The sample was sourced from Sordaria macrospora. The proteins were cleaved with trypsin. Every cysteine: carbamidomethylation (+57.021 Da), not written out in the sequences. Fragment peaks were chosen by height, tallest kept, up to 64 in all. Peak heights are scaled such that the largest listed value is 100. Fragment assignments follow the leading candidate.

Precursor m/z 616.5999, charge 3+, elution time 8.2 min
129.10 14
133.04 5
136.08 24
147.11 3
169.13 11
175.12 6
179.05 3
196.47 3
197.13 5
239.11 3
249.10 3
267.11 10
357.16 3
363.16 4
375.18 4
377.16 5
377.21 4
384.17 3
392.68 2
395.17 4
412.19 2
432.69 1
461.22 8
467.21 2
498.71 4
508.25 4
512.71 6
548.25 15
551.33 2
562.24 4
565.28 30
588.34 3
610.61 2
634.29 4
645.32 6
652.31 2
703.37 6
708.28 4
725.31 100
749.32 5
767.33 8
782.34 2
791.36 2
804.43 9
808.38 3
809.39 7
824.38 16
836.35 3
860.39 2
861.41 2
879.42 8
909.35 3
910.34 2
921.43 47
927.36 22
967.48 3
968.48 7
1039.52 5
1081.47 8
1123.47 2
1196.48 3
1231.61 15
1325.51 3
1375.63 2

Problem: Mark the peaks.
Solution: 175.12 = y1 | 377.21 = y3 | 508.25 = y4 | 565.28 = y5 | 725.31 = y6 | 363.16 = y6++ | 824.38 = y7 | 921.43 = y8 | 461.22 = y8++ | 1081.47 = y9 | 1196.48 = y10 | 267.11 = b2 | 395.17 = b3 | 652.31 = b5 | 767.33 = b6 | 384.17 = b6++ | 927.36 = b7 | 512.71 = b8++ | 562.24 = b9++ | 548.25 = y5-NH3 | 708.28 = y6-NH3 | 782.34 = y13-H2O++ | 249.10 = b2-H2O | 377.16 = b3-H2O | 634.29 = b5-H2O | 749.32 = b6-H2O | 909.35 = b7-H2O | 910.34 = b7-NH3 | 239.11 = a2 | 169.13 = internal PV-CO | 197.13 = internal PV | 357.16 = internal CPV | 133.04 = immonium C(cam)

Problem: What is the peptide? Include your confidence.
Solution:
1) HEQKEDCPVCGMTTR (99%)

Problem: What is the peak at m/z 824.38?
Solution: What appears at m/z 824.38 is y7, namely the last 7 residues (VCGMTTR), charge 1+.

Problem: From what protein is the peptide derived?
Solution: NEDD8-activating enzyme E1 catalytic subunit (SMACR_05822, A0A8S8ZHT9), residues 333 to 347.

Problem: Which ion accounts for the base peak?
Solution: That's y6 at m/z 725.31, in other words the last 6 residues (CGMTTR), charge 1+.